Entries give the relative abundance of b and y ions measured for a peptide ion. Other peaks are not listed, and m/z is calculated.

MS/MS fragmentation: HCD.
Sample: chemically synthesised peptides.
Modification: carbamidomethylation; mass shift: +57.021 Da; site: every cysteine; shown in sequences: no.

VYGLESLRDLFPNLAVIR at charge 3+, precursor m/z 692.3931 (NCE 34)
175.119 18 y1
263.139 21 b2
288.203 5 y2
320.160 23 b3
387.271 8 y3
391.748 17 y7(2+)
433.245 1 b4
458.309 16 y4
465.282 1 y8(2+)
517.269 2 b9(2+)
562.287 1 b5
571.393 11 y5
573.811 1 b10(2+)
657.388 3 y11(2+)
685.436 11 y6
713.930 3 y12(2+)
757.446 18 y13(2+)
762.403 1 b7
782.488 43 y7
821.967 23 y14(2+)
878.509 8 y15(2+)
907.020 100 y16(2+)
918.504 1 b8
929.557 6 y8
988.552 28 y17(2+)
1033.531 6 b9
1042.641 3 y9
1146.615 4 b10
1157.668 3 y10
1293.684 5 b11
1504.779 1 b13

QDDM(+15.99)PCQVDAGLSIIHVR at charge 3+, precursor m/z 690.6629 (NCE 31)
175.119 29 y1
244.093 9 b2
262.669 5 y4(2+)
274.187 19 y2
359.120 8 b3
362.727 19 y6(2+)
411.246 31 y3
419.269 6 y7(2+)
447.780 5 y8(2+)
483.298 6 y9(2+)
506.155 24 b4
524.330 55 y4
637.414 32 y5
724.446 100 y6
763.239 7 b6
782.917 50 y14(2+)
837.531 28 y7
891.297 9 b7
894.552 57 y8
965.589 33 y9
1080.616 65 y10
1179.684 8 y11
1307.743 7 y12

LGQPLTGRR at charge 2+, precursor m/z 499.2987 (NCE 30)
171.113 12 b2
175.119 62 y1
299.171 29 b3
350.217 100 y6(2+)
388.242 4 y3
396.224 3 b4
414.246 15 y7(2+)
442.757 35 y8(2+)
489.289 11 y4
602.373 8 y5
699.426 71 y6
823.478 18 b8

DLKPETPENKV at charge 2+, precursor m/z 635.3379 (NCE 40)
118.086 3 y1
229.118 9 b2
246.181 43 y2
357.213 5 b3
360.224 43 y3
457.235 4 y8(2+)
489.267 8 y4
521.282 5 y9(2+)
583.309 11 b5
586.320 100 y5
684.356 18 b6
687.367 27 y6
816.410 6 y7
910.452 4 b8
913.463 59 y8
1024.495 3 b9
1041.557 5 y9